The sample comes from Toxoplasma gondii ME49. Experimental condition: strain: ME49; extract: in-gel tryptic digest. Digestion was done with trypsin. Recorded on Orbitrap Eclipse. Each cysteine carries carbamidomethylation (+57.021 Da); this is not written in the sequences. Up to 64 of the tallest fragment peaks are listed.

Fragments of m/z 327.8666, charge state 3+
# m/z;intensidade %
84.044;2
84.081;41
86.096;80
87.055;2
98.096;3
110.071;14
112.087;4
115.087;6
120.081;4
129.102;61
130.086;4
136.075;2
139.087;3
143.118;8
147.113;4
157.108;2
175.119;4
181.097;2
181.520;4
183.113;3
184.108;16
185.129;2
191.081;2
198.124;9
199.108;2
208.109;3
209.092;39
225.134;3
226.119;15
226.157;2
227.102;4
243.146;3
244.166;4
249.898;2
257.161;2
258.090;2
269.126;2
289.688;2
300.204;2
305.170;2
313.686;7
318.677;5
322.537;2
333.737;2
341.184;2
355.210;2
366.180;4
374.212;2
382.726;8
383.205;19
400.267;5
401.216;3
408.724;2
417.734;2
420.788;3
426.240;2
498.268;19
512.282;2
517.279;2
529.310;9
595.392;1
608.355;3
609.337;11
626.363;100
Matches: {"INKPERPK": "almost certain"}
Modified residues: none
Precursor error: +1.3 ppm
Intensity explained: 62%
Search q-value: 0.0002
Species: Toxoplasma gondii
Labelled peaks: 147.113 = y1, 244.166 = y2, 400.267 = y3, 529.310 = y4, 626.363 = y5, 313.686 = y5^2+, 129.102 = y1-H2O, 130.086 = y1-NH3, 226.157 = y2-H2O, 512.282 = y4-NH3, 608.355 = y5-H2O, 609.337 = y5-NH3, 305.170 = y5-NH3^2+, 426.240 = y7-NH3^2+, 383.205 = internal PER, 84.044 = immonium E-H2O, 84.081 = immonium K-NH3, 86.096 = immonium L/I, 87.055 = immonium N, 112.087 = immonium R-NH3